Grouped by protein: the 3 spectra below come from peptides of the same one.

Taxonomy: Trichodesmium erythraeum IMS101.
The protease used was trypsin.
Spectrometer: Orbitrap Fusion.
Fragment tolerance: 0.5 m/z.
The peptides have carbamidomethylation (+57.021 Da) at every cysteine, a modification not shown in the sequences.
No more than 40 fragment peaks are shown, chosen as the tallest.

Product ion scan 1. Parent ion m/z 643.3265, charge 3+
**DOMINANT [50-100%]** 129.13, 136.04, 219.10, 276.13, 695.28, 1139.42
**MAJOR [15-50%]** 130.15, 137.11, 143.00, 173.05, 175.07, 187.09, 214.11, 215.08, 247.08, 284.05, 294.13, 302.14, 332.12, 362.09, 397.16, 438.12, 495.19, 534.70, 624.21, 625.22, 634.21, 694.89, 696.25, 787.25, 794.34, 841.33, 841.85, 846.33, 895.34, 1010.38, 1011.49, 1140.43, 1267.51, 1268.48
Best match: FVDVSLKEDTVAEGGYAK - 99%
Interpreted peaks:
Y immonium 136.04
a2 219.10
b2 247.08
b3 362.09
y4 438.12
y5 495.19
y6 624.21
y12²⁺ 634.21
y7 695.28
y7 isotope 696.25
y8 794.34
y16²⁺ 841.33
y9 895.34
y10 1010.38
y11 1139.42
y11 isotope 1140.43
y12 1267.51
y12 isotope 1268.48

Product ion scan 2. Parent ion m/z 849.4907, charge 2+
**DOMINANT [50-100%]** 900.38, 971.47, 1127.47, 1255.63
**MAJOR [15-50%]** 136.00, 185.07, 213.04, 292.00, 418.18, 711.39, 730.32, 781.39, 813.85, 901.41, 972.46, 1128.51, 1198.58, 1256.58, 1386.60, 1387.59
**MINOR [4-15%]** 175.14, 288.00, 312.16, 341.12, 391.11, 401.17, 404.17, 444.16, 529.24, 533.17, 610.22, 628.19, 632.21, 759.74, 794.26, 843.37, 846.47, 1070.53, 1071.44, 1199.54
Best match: VLVMGAGVAGLQAIATAR - 99%
Interpreted peaks:
y1 175.14
a2 185.07
b2 213.04
b3 312.16
y4-NH3 401.17
y4 418.18
b7-H2O 610.22
b7 628.19
y7 730.32
y8 843.37
y9 900.38
y9 isotope 901.41
y10 971.47
y10 isotope 972.46
y11 1070.53
y12 1127.47
y12 isotope 1128.51
y13 1198.58
y13 isotope 1199.54
y14 1255.63
y14 isotope 1256.58
y15 1386.60
y15 isotope 1387.59

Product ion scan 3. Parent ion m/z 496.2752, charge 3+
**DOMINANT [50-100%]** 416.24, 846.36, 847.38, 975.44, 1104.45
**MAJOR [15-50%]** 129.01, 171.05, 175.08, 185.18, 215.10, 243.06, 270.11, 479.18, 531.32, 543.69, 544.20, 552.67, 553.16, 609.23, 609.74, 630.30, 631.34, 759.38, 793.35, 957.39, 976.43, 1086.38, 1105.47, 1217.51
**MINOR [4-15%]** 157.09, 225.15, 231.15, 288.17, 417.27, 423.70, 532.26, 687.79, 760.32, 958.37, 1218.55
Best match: IGVLEESEVDKLR - 99%
Interpreted peaks:
y1-H2O 157.09
b2 171.05
y1 175.08
b3 270.11
y2 288.17
y3 416.24
y3 isotope 417.27
y7²⁺ 423.70
b9²⁺ or y8-H2O²⁺ 479.18
y4 531.32
y4 isotope 532.26
y9-H2O²⁺ 543.69
y9²⁺ 553.16
y10²⁺ 609.23
y5 630.30
y5 isotope 631.34
y12²⁺ 687.79
y6 759.38
y6 isotope 760.32
y7 846.36
y7 isotope 847.38
y8-H2O 957.39
y8-H2O isotope 958.37
y8 975.44
y8 isotope 976.43
y9 1104.45
y9 isotope 1105.47
y10 1217.51
y10 isotope 1218.55

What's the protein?
NAD(P) transhydrogenase subunit alpha part 1 (Tery_4705, Q10VQ6).

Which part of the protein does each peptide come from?
IGVLEESEVDKLR (74-86), VLVMGAGVAGLQAIATAR (170-187), FVDVSLKEDTVAEGGYAK (213-230).

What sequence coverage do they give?
49 out of 380 residues (13%).